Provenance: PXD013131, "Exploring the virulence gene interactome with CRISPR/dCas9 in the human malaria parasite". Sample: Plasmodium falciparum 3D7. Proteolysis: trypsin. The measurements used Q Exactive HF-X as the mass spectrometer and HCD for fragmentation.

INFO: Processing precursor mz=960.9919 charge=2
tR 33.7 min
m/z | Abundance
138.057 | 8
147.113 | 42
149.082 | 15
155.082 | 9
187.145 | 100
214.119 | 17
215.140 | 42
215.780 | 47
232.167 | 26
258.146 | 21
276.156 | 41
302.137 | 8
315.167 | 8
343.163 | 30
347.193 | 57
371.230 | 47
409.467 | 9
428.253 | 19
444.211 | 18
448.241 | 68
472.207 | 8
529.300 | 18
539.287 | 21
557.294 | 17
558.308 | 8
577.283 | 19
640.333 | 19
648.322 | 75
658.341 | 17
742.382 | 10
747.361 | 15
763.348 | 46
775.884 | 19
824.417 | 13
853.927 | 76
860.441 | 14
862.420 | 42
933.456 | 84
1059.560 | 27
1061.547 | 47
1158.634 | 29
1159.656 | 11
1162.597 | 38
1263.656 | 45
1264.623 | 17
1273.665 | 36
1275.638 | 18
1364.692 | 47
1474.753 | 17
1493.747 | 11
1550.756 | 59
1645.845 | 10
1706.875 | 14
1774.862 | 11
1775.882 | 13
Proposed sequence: TLK[Formyl]GETTTKAVDAETAEK
P(correct): 90%
Close rivals: n/a
Modifications: formylation on K3
Explained intensity: 83%
Protein: Immunoglobulin G-binding protein G (spg, P06654)
Position in protein: 307-324
Taxon: Streptococcus sp.
Order taken from the database: T1-L2
Peaks accounted for:
y1	147.11
a2	187.15
int K[Formyl]G	214.12
b2	215.14
y2-18	258.15
y2	276.16
int AET	302.14
int K[Formyl]GE	343.16
y3	347.19
b3	371.23
b4	428.25
int K[Formyl]GET	444.21
y4	448.24
a5	529.30
b5-18	539.29
b5	557.29
y5	577.28
b6-18	640.33
y6	648.32
b6	658.34
y7	763.35
y15^2	775.88
y16^2	853.93
b8	860.44
y8	862.42
y9	933.46
b10	1059.56
y10	1061.55
b11	1158.63
y11	1162.60
y12	1263.66
b12	1273.67
y13	1364.69
y14	1493.75
y15	1550.76
b16	1645.85
b17	1774.86